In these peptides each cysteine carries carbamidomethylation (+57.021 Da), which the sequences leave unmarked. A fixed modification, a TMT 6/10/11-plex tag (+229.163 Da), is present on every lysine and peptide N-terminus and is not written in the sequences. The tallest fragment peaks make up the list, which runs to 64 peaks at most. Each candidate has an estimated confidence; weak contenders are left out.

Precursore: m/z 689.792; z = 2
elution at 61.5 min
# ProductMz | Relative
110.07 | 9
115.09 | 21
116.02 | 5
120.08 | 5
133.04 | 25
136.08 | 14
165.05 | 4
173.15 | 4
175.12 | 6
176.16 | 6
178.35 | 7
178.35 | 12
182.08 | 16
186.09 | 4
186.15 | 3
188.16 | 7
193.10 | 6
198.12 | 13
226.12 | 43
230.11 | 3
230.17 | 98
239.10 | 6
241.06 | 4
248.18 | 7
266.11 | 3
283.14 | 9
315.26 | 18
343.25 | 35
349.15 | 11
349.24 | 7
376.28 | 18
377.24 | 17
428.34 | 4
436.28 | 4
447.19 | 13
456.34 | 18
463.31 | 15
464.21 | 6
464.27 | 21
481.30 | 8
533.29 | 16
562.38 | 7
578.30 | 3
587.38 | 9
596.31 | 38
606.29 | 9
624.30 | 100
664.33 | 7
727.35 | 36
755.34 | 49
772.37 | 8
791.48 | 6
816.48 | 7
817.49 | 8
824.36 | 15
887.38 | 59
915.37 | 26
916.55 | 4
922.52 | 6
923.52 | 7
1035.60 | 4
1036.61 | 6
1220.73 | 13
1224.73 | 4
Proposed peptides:
- FSCMCPQGY: 99%
Modified residues: only the fixed ones
Monoisotopic mass: 1377.5719 Da
Share of listed intensity explained: 58%
Cleavage: one end was not made by the enzyme
Assigned peaks: Imm-F at 120.08, Imm-C(cam) at 133.04, Imm-Y at 136.08, y1 at 182.08, tag ion at 230.17, y2 at 239.10, PQG internal at 283.14, y3-H2O at 349.15, a1 at 349.24, b1 at 377.24, a2 at 436.28, y4-NH3 at 447.19, y4 at 464.21, b2 at 464.27, a3 at 596.31, b3-H2O at 606.29, b3 at 624.30, a4 at 727.35, b4 at 755.34, a5 at 887.38, b5 at 915.37

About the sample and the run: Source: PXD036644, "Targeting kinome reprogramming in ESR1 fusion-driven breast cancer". Species listed for the study: Homo sapiens and Mus musculus. Experimental condition: material: patient-derived xenograft tumor; clinical group: ER-positive breast cancer; fraction: 05. Proteolysis: trypsin. Acquired on LTQ Orbitrap with HCD.